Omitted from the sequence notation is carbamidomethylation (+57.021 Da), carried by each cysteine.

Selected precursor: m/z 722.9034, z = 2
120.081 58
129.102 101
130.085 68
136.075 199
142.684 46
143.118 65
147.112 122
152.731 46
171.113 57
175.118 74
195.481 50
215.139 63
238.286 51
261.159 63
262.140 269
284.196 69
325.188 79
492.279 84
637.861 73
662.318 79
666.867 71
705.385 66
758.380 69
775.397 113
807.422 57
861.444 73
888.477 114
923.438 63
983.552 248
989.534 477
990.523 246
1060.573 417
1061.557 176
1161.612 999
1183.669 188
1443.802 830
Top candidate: LGLTATLLREDDK (99%)
Modifications: none
Elemental formula: C62H109N17O22
Theoretical neutral mass: 1443.7933 Da
Share of listed intensity explained: 56%
Backbone bonds with an ion: 9 of 12
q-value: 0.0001
Order not shown by the fragments: L1-G2, R9-D11
Assignments:
ion	m/z
y1-H2O	129.102
y1-NH3	130.085
a2	143.118
y1	147.112
b2	171.113
LT internal	215.139
y2	262.140
b3	284.196
y11^2	637.861
y5	662.318
y6-NH3	758.380
y6	775.397
y7	888.477
y8	989.534
y9	1060.573
y10	1161.612
b11	1183.669

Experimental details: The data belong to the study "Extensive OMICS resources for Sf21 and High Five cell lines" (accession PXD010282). The study's record names Spodoptera frugiperda and Trichoplusia ni. Experimental condition: strain: High Five; material: cells; extract: tryptic peptides, high pH reversed-phase prefractionated; method: MaxQuant Andromeda peak list, HCD FTMS. Proteolysis was carried out with trypsin. The peak lists were processed by MaxQuant, which moves fragments of known charge to their 1+ m/z.